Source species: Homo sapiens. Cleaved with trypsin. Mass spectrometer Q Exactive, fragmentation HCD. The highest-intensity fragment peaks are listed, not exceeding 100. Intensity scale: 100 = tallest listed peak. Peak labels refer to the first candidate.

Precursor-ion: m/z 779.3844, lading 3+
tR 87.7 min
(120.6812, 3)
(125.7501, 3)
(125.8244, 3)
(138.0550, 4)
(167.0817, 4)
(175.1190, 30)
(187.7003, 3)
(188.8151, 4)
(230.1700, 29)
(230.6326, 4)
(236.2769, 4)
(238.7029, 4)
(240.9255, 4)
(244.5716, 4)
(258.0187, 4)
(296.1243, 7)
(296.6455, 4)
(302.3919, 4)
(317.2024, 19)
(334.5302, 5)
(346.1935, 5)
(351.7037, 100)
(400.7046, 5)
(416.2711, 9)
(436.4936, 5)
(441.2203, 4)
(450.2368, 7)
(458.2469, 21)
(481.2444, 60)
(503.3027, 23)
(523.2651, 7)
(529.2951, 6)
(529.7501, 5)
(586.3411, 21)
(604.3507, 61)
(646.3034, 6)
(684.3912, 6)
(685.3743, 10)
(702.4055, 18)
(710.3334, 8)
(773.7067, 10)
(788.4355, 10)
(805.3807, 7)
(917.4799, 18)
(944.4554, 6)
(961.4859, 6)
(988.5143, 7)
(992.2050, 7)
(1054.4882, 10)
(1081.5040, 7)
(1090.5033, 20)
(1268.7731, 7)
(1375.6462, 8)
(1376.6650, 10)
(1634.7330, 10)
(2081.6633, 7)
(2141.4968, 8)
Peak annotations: 175.1190 -> y1, 702.4055 -> y7, 351.7037 -> y7++, 961.4859 -> y10, 481.2444 -> y10++, 646.3034 -> y13++, 710.3334 -> y15++, 317.2024 -> b1, 416.2711 -> b2, 503.3027 -> b3, 604.3507 -> b4, 788.4355 -> b6, 917.4799 -> b7, 988.5143 -> b8, 1375.6462 -> b12, 1634.7330 -> b15, 1081.5040 -> b21++, 458.2469 -> y4-NH3, 684.3912 -> y7-H2O, 685.3743 -> y7-NH3, 400.7046 -> y8-NH3++, 944.4554 -> y10-NH3, 529.7501 -> y11-H2O++, 586.3411 -> b4-H2O, 773.7067 -> precursor-NH3+++, 230.1700 -> whole tag
Top candidate: (tmt)-SVSTPSEAGSQDSGDGAVGSRR [0.99]
PTMs: a TMT 6/10/11-plex tag on the N-terminus; Formula: C89[13C]4H155N30[15N]O39; Calculated mass: 2335.1203 Da; Error: +4.7 ppm; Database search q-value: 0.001; Source protein: Isoform 3 of Cytoplasmic dynein 1 intermediate chain 2 (DYNC1I2, Q13409-7); Location: 104-125; Precursor neutral mass: 2335.131 Da; Order not shown by the fragments: P5-S6, S10-D12, S13-D15, G16-R21